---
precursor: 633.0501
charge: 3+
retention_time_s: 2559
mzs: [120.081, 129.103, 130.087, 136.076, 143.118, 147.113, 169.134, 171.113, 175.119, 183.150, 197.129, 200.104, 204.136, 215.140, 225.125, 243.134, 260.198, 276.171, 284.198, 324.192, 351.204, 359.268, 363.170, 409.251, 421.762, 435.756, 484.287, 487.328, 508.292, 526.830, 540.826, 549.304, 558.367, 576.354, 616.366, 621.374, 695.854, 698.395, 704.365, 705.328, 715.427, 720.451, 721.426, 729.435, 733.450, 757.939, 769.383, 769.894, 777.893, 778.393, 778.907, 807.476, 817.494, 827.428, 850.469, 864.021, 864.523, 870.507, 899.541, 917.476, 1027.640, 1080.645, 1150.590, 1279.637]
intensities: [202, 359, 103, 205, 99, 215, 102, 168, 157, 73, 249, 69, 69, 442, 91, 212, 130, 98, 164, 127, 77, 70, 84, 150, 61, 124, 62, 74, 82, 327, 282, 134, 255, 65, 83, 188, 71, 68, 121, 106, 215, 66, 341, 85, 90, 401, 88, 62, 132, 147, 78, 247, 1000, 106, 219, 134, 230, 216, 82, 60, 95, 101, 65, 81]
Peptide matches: {"VALVGHRHPLPVLAYVR": "99%"}
PTMs: none | Mass error: +3.9 ppm | Explained intensity: 47% | Cleavages seen: 13 of 16 | Precursor neutral mass: 1896.128 Da | Order not fixed by the main ion series: H6-R7, A14-V16
Assignments: 175.12: y1; 508.29: y4; 621.37: y5; 720.45: y6; 817.49: y7; 409.25: y7^2+; 1027.64: y9; 729.44: y12^2+; 757.94: y13^2+; 807.48: y14^2+; 864.02: y15^2+; 899.54: y16^2+; 171.11: b2; 284.20: b3; 733.45: b7; 870.51: b8; 435.76: b8^2+; 484.29: b9^2+; 1080.65: b10; 540.83: b10^2+; 143.12: a2; 169.13: PV-CO internal; 197.13: PV internal; 136.08: immonium Y; 864.52: y15^2+ 13C

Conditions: Origin (species): Homo sapiens. Proteins were cut into peptides with trypsin. These are HCD spectra.